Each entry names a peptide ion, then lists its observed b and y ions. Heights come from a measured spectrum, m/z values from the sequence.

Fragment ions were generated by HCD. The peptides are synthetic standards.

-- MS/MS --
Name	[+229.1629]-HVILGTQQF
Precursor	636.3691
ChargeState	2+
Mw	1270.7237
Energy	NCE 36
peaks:
166.086=17% y1 | 294.145=5% y2 | 346.736=9% b4^2 | 367.229=48% b1 | 375.247=8% b5^2 | 425.771=2% b6^2 | 466.298=91% b2 | 553.830=6% b8^2
579.382=100% b3 | 692.466=49% b4 | 749.487=34% b5 | 850.535=18% b6 | 978.593=12% b7

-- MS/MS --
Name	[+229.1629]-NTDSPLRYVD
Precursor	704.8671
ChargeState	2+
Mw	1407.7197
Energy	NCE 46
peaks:
233.113=4% y2 | 344.213=20% b1 | 445.261=12% b2 | 507.283=16% b7^2 | 552.278=8% y4 | 560.288=100% b3 | 647.320=81% b4 | 744.373=7% b5
762.414=10% y6 | 849.446=41% y7 | 857.457=14% b6 | 1065.521=2% y9

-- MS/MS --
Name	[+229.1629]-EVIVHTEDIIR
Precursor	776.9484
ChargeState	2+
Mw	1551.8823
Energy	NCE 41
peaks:
175.119=90% y1 | 288.203=25% y2 | 359.213=100% b1 | 401.287=87% y3 | 404.250=12% b5^2 | 454.774=14% b6^2 | 458.281=86% b2 | 516.314=21% y4
571.365=86% b3 | 576.809=58% b8^2 | 670.434=75% b4 | 746.404=8% y6 | 807.493=8% b5 | 883.463=30% y7 | 982.532=25% y8 | 1095.616=23% y9
1194.684=23% y10

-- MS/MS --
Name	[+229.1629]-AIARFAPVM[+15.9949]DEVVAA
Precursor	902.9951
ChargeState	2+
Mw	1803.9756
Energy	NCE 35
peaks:
161.092=8% y2 | 260.160=4% y3 | 301.207=10% b1 | 414.291=5% b2 | 478.798=3% b7^2 | 485.328=3% b3 | 528.332=6% b8^2 | 601.849=4% b9^2
641.430=4% b4 | 659.363=41% b10^2 | 723.884=100% b11^2 | 773.418=49% b12^2 | 788.498=3% b5 | 822.953=18% b13^2 | 858.471=6% b14^2 | 859.535=9% b6
1055.656=4% b8 | 1317.719=1% b10 | 1446.761=4% b11

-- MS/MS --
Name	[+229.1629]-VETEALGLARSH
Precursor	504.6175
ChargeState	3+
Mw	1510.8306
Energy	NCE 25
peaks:
156.077=18% y1 | 243.109=6% y2 | 292.169=12% y5^2 | 320.680=24% y6^2 | 377.222=29% y7^2 | 412.741=12% y8^2 | 470.247=41% y4 | 559.329=6% b3
583.331=24% y5 | 635.372=6% b10^2 | 640.353=100% y6 | 678.888=18% b11^2 | 688.371=41% b4 | 753.437=12% y7 | 759.409=100% b5 | 824.474=6% y8
872.493=6% b6 | 929.514=18% b7

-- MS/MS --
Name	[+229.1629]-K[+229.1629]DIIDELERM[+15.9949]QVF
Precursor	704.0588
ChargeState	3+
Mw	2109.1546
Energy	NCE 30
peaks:
166.086=11% y1 | 265.155=5% y2 | 294.218=4% b1^2 | 351.731=100% b2^2 | 408.273=29% b3^2 | 464.815=24% b4^2 | 522.329=70% b5^2 | 586.850=22% b6^2
643.392=14% b7^2 | 696.350=4% y5 | 702.455=2% b2 | 707.913=17% b8^2 | 785.964=4% b9^2 | 825.392=2% y6 | 923.511=6% b11^2 | 938.476=3% y7
973.045=3% b12^2 | 1067.519=7% y8 | 1182.546=4% y9 | 1295.630=4% y10 | 1408.714=4% y11

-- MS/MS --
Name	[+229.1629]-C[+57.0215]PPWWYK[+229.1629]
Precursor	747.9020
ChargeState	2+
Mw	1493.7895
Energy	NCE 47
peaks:
376.276=83% y1 | 390.201=100% b1 | 487.254=16% b2 | 539.339=72% y2 | 725.418=43% y3 | 770.386=4% b4 | 911.498=12% y4 | 1008.550=8% y5
1105.603=4% y6

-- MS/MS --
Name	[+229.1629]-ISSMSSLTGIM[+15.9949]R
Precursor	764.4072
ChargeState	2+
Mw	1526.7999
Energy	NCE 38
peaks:
175.119=83% y1 | 343.254=100% b1 | 430.286=33% b2 | 517.318=35% b3 | 648.359=27% b4 | 735.391=29% b5 | 822.423=55% b6 | 880.456=5% y8
935.507=17% b7 | 1036.555=20% b8 | 1093.576=22% b9 | 1206.660=8% b10

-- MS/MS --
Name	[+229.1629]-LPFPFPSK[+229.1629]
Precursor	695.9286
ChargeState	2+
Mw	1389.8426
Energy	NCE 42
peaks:
343.254=54% b1 | 354.218=2% y4^2 | 376.276=18% y1 | 440.307=8% b2 | 463.308=8% y2 | 560.361=100% y3 | 587.375=13% b3 | 684.428=1% b4
707.429=13% y4 | 804.482=40% y5 | 831.497=3% b5 | 951.550=7% y6 | 1048.603=12% y7

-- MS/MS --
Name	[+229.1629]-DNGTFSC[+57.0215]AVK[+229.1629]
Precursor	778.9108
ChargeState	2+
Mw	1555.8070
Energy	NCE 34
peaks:
345.197=51% b1 | 376.276=100% y1 | 459.240=19% b2 | 475.344=26% y2 | 516.262=12% b3 | 546.381=23% y3 | 617.309=29% b4 | 706.412=17% y4
764.378=26% b5 | 793.444=36% y5 | 851.410=19% b6 | 940.512=23% y6 | 1011.440=18% b7 | 1082.477=30% b8 | 1098.582=19% y8 | 1181.546=35% b9
1212.624=21% y9

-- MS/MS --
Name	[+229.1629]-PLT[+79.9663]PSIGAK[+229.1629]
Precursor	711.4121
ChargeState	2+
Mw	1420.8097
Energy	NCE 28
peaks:
376.276=8% y1 | 440.307=12% b2 | 447.313=3% y2 | 504.334=13% y3 | 621.321=8% b3 | 704.450=2% y5 | 801.503=100% y6 | 918.490=1% b6
1046.548=1% b8

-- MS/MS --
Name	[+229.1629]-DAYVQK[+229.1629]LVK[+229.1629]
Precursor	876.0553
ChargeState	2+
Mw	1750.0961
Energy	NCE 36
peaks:
345.197=44% b1 | 376.276=71% y1 | 416.234=35% b2 | 473.347=10% y4^2 | 475.344=30% y2 | 537.376=10% y5^2 | 579.298=57% b3 | 582.345=23% b6^2
586.910=13% y6^2 | 588.428=34% y3 | 638.887=35% b7^2 | 668.442=7% y7^2 | 678.366=34% b4 | 688.421=30% b8^2 | 703.960=100% y8^2 | 806.425=27% b5
945.686=26% y4 | 1073.745=37% y5 | 1163.682=40% b6 | 1172.813=23% y6 | 1276.767=33% b7 | 1335.876=15% y7 | 1375.835=31% b8 | 1406.914=19% y8